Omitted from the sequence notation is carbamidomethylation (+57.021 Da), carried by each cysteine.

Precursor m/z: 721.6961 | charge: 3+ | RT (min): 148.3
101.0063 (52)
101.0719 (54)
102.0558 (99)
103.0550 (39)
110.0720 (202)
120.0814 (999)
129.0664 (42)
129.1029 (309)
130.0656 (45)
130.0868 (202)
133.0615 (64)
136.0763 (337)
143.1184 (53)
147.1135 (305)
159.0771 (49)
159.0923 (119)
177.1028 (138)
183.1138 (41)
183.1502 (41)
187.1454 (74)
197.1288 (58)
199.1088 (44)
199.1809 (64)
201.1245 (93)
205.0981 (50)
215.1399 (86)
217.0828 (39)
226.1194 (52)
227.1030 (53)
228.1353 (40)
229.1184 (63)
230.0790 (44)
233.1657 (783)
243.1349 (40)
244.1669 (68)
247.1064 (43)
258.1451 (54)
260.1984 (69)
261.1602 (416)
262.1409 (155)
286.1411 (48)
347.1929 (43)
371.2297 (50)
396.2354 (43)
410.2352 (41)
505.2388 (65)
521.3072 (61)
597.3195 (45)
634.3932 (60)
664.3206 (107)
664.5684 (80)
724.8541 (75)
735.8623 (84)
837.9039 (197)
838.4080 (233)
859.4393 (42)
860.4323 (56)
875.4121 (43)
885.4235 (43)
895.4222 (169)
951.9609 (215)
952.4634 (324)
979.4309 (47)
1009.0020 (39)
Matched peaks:
147.1135	y1
262.1409	y2
505.2388	y4
860.4323	y7
735.8623	y12++
837.9039	y14++
895.4222	y15++
951.9609	y16++
261.1602	b2
129.1029	y1-H2O
130.0868	y1-NH3
233.1657	a2
177.1028	internal GF-CO
201.1245	internal ID-CO
205.0981	internal GF
228.1353	internal NL
229.1184	internal ID
230.0790	internal DN
286.1411	internal IDG
101.0719	imm(Q)
120.0814	imm(F)
159.0923	imm(W)
838.4080	y14++ 13C
952.4634	y16++ 13C
What it could be:
1) FLIDGFPRNQDNLQGWN[+0.9840]K, probability 90%
PTMs: deamidation on N17; Elemental formula: C98H143N27O29; Theoretical neutral mass: 2162.0545 Da; Error: +5.5 ppm; Cleavages seen: 8 of 17; Observed mass: 2162.066 Da; Stretches of unproven order: F1-L2, G5-F6, P7-D11, N12-Q14, G15-W16

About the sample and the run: Species: Homo sapiens. Sample conditions: method: Q Exactive, LC-MS/MS. The proteins were cleaved with trypsin. Fragmentation mode: HCD.